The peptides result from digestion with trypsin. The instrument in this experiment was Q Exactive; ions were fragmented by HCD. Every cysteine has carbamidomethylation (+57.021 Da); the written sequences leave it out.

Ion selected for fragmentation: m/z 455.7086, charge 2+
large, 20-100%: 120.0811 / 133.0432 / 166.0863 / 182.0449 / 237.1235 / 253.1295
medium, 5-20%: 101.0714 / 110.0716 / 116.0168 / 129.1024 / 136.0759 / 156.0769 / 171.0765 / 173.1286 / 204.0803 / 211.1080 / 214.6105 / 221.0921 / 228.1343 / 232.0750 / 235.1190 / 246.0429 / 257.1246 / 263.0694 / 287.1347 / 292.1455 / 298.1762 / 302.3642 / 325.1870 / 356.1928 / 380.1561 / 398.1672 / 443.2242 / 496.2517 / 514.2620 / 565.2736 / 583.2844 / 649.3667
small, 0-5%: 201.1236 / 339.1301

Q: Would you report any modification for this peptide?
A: No modification to report.

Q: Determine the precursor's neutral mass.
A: The m/z less the proton mass (1.00728), all multiplied by 2, is 909.403 Da.

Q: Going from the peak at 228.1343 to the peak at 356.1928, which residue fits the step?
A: With a residue mass of 128.0586, glutamine (Q) matches the gap of 128.0585.

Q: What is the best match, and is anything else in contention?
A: VQQSACAF 0.99

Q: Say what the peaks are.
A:
y_1 166.09
immonium F 120.08
immonium C(cam) 133.04
y_2 237.12
b_2 228.13
internal-AC 232.08
b_5-H2O 496.25
b_3 356.19
b_5 514.26
internal-QQ 257.12
immonium Q 101.07
b_4 443.22
internal-AC-CO 204.08
b_2-NH3 211.11
internal-QSA 287.13

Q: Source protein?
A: enoyl-CoA hydratase (JBJ86_02880, A0AAN5PHH2), residues 463 to 470; the same sequence is also encoded elsewhere (other genes: 2).

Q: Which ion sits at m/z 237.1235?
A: m/z 237.1235 is identified as y_2, representing the last 2 residues (AF), charge 1+.

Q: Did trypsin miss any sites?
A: Zero missed sites.